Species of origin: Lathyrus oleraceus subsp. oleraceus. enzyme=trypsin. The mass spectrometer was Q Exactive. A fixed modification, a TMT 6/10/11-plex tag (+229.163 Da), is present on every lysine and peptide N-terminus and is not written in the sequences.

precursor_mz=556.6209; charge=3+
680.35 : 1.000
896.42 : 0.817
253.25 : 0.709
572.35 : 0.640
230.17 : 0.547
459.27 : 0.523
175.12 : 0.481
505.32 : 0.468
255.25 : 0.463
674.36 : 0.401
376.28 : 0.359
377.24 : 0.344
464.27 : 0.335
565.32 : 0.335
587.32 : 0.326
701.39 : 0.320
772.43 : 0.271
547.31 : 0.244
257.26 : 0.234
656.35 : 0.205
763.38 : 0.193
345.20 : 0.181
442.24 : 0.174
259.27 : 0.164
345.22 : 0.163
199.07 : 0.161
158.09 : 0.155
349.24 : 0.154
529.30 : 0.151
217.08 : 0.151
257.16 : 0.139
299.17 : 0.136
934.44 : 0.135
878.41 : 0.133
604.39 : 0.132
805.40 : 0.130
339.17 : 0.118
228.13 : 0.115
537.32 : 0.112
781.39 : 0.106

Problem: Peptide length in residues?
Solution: Its length is 13 residues.

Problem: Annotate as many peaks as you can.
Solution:
175.12	y1
345.22	y3
459.27	y4
572.35	y5
701.39	y6
772.43	y7
377.24	b1
464.27	b2
565.32	b3
680.35	b4
781.39	b5
896.42	b6
158.09	y1-17
257.16	y2-17
442.24	y4-17
547.31	b3-18
763.38	b5-18
878.41	b6-18
349.24	a1
537.32	a3
199.07	int(TD-18)
217.08	int(TD)
228.13	int(LN)
299.17	int(LNA)
230.17	whole tag

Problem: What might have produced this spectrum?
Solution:
1) FSTDTDAELNAVR (99%)

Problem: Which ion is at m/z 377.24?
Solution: For m/z 377.24, the assignment is b1: the first residue (F), charge 1+.

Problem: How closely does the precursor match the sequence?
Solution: The calculated m/z comes out at 556.6194, for an error of +2.6 ppm.